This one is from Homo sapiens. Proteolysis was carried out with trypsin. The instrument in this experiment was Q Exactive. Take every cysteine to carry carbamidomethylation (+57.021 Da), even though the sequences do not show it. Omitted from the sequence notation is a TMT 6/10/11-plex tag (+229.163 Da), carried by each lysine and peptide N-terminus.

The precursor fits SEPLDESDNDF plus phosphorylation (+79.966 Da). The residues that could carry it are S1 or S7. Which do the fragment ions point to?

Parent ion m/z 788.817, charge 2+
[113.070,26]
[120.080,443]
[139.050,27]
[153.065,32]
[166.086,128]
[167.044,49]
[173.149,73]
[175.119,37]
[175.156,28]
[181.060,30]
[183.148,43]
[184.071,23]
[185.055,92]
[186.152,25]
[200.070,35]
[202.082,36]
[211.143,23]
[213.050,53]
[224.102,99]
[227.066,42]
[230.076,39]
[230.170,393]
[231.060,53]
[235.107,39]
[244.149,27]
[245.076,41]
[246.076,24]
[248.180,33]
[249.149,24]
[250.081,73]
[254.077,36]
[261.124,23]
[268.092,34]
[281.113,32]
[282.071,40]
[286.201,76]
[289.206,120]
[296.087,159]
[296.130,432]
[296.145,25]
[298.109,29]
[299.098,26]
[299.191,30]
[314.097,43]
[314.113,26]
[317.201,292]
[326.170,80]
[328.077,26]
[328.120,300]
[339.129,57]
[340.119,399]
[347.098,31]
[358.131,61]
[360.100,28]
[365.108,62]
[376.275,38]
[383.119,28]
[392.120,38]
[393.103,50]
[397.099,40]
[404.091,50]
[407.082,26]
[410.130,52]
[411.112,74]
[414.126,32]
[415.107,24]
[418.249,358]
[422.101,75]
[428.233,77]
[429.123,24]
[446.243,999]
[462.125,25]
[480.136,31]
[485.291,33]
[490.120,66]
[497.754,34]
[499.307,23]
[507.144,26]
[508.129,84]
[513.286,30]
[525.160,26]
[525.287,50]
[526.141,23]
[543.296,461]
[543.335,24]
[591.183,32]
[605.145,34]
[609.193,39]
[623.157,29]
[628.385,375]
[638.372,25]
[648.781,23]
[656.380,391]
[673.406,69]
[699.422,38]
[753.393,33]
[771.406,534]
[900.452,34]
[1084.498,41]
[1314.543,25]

Looking at b2 at 446.243, b3 at 543.296 and b5 at 771.406, the match is with S7, not with S1. The modification sits at S7, so the peptide is SEPLDES[Phospho]DNDF.

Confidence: very high
Peak annotations:
b2	446.243
b5	771.406
b3	543.296
imm(F)	120.080
cleaved tag	230.170
b4	656.380
a4	628.385
a2	418.249
b1	317.201
y1	166.086
a1	289.206
internal PLD	326.170
b2-H2O	428.233
b3-H2O	525.287
internal PL-CO	183.148
internal DE-H2O	227.066
internal DE	245.076
b8-H3PO4	1084.498
internal DN	230.076
internal DN-CO	202.082
b6	900.452
b5-H2O	753.393
y2	281.113
internal LDES[Phospho]	525.160
b4-H2O	638.372
internal PL	211.143